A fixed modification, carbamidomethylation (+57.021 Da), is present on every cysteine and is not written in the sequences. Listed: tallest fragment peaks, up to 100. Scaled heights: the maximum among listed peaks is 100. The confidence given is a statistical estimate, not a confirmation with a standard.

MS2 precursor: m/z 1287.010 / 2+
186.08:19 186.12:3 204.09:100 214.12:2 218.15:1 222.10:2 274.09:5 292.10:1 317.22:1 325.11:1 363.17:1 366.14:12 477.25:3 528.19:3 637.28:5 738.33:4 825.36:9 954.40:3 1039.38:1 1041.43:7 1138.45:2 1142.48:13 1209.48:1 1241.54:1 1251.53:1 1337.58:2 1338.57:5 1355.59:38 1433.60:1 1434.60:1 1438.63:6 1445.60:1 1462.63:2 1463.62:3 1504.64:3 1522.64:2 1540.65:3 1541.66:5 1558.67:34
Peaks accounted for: {"218.15": "y2", "317.22": "y3", "477.25": "y4", "637.28": "y5", "738.33": "y6", "825.36": "y7", "954.40": "y8", "1041.43": "y9", "1142.48": "y10", "1241.54": "y11", "214.12": "b2", "1039.38": "b9", "1138.45": "b10", "1209.48": "b11", "186.12": "a2", "186.08": "HexNAc-H2O oxonium", "204.09": "HexNAc oxonium", "366.14": "HexHexNAc oxonium", "528.19": "Hex2HexNAc oxonium", "1355.59": "Y0", "1558.67": "Y1"}
Candidates, best first:
1. NVTSESTCCVAK carrying about 1216 Da of N-glycan of unsettled composition, taking the precursor as the M+1 isotope peak (prob. 90%)
Neutral mass: 2572.005 Da

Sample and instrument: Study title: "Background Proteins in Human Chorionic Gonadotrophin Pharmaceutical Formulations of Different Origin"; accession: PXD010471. In terms of species, the sample is from Homo sapiens. The proteins had been digested by trypsin. Mass spectrometer: Q Exactive. Fragmentation method: HCD.